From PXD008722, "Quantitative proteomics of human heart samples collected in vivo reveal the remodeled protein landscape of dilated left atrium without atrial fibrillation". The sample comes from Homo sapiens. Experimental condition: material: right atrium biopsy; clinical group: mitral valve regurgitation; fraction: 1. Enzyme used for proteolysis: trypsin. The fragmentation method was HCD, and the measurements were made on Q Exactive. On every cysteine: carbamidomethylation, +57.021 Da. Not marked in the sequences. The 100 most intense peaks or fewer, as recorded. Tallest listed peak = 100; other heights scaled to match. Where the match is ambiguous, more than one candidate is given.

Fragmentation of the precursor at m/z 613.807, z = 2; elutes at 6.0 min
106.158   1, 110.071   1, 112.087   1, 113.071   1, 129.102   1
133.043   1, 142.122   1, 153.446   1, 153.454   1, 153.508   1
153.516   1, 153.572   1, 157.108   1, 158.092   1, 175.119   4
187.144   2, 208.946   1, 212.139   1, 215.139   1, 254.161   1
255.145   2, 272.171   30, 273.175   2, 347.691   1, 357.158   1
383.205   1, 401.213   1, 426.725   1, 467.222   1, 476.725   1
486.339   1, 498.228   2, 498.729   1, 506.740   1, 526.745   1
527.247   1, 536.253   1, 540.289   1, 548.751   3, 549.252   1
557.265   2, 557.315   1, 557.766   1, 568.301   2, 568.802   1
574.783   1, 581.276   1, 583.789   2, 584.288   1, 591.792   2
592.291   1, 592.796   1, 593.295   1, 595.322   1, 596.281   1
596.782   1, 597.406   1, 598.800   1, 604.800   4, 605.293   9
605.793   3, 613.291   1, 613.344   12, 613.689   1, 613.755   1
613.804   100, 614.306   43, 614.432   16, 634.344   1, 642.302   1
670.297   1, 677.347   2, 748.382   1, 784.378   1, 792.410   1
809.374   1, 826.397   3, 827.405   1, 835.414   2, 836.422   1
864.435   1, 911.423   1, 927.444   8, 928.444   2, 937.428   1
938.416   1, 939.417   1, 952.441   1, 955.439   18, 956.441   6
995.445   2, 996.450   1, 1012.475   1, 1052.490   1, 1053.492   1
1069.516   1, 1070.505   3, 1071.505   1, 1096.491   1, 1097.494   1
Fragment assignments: 175.119: y1 +R, 272.171: y2 +P, 401.213: y3 +E, 557.315: y4 +R, 347.691: y5²⁺ +H, 383.205: y6²⁺ +A, 426.725: y7²⁺ +S, 1012.475: y8 +C, 506.740: y8²⁺, 557.265: y9²⁺ +T, 215.139: b2 +IT, 670.297: b6, 826.397: b7 +R, 955.439: b8 +E, 1052.490: b9 +P, 526.745: b9²⁺, 157.108: y1-H2O, 158.092: y1-NH3, 254.161: y2-H2O, 255.145: y2-NH3, 540.289: y4-NH3, 677.347: y5-NH3, 748.382: y6-NH3, 835.414: y7-NH3, 995.445: y8-NH3, 498.228: y8-NH3²⁺, 1096.491: y9-NH3, 548.751: y9-NH3²⁺, 357.158: b3-H2O, 809.374: b7-NH3, 937.428: b8-H2O, 938.416: b8-NH3, 187.144: a2, 642.302: a6, 927.444: a8, 604.800: precursor-H2O²⁺, 605.293: precursor-NH3²⁺, 613.804: precursor²⁺, 110.071: H immonium, 112.087: R-NH3 immonium, 133.043: C(cam) immonium, 273.175: y2 iso1, 498.729: y8-NH3²⁺ iso1, 549.252: y9-NH3²⁺ iso1, 557.766: y9²⁺ iso1, 605.793: precursor-NH3²⁺ iso1, 614.306: precursor²⁺ iso1, 827.405: b7 iso1, 836.422: y7-NH3 iso1, 928.444: a8 iso1, 939.417: b8-NH3 iso1, 956.441: b8 iso1, 996.450: y8-NH3 iso1, 1053.492: b9 iso1, 1097.494: y9-NH3 iso1
Proposed sequence: ITCSAHREPR - 0.99
Mods: only the fixed ones
Calculated mass: 1225.5986 Da
Intensity explained: 82%
Protein match: Scavenger receptor cysteine-rich type 1 protein M130 (CD163, Q86VB7)
Protein positions: 470-479
Species: Homo sapiens
Measured neutral mass: 1225.599 Da
Residues whose order the peaks leave open: none